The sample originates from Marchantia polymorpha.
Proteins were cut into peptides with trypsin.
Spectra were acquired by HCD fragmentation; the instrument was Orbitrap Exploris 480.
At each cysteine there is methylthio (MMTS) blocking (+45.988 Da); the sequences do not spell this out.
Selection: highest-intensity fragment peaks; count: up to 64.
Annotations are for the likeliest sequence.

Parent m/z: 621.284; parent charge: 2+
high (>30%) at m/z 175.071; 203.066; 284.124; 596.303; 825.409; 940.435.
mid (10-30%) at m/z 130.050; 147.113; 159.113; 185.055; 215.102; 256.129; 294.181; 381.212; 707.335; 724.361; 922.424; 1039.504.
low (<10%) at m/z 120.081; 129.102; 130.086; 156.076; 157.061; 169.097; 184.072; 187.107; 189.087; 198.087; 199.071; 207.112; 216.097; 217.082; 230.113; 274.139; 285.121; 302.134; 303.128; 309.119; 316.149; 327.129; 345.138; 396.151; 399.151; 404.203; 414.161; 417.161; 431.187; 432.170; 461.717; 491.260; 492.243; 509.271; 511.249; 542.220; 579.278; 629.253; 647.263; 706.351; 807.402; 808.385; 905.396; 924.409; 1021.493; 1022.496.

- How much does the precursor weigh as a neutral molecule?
  1240.553 Da, the result of (m/z minus 1.00728) times 2.

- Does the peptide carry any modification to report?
  None.

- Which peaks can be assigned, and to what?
  y1: 147.113
y2: 294.181
y3: 381.212
y4: 509.271
y5: 596.303
y6: 724.361
y7: 825.409
y8: 940.435
y9: 1039.504
b2: 203.066
b3: 302.134
b4: 417.161
y1-18: 129.102
y1-17: 130.086
y4-18: 491.260
y4-17: 492.243
y5-17: 579.278
y6-18: 706.351
y6-17: 707.335
y7-18: 807.402
y7-17: 808.385
y7-18^2: 404.203
y8-18: 922.424
y8-18^2: 461.717
y9-18: 1021.493
y9-18^2: 511.249
b2-18: 185.055
b3-18: 284.124
b4-18: 399.151
a2: 175.071
a3: 274.139
internal-SV-28: 159.113
internal-SV-18: 169.097
internal-SV: 187.107
internal-DT-28: 189.087
internal-QS-18: 198.087
internal-DT-18: 199.071
internal-VD: 215.102
internal-QS: 216.097
internal-DT: 217.082
internal-TQ: 230.113
internal-SQS-18: 285.121
internal-SQS: 303.128
internal-VDT: 316.149
internal-DTQ-18: 327.129
internal-DTQ: 345.138
internal-QSQS: 431.187
internal-DTQS: 432.170
imm F: 120.081
y9-18 iso1: 1022.496

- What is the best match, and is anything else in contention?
  DSVDTQSQSFK
Estimated probability: 99%
Next best: -

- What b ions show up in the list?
  b2, b3 and b4.

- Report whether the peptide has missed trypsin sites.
  None were missed.

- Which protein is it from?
  methylcrotonoyl-CoA carboxylase (Mp_7g14650, A0AAF6BZM1), residues 157 to 167; it is shared, with other genes numbering 1.

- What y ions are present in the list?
  y1, y2, y3, y4, y5, y6, y7, y8 and y9.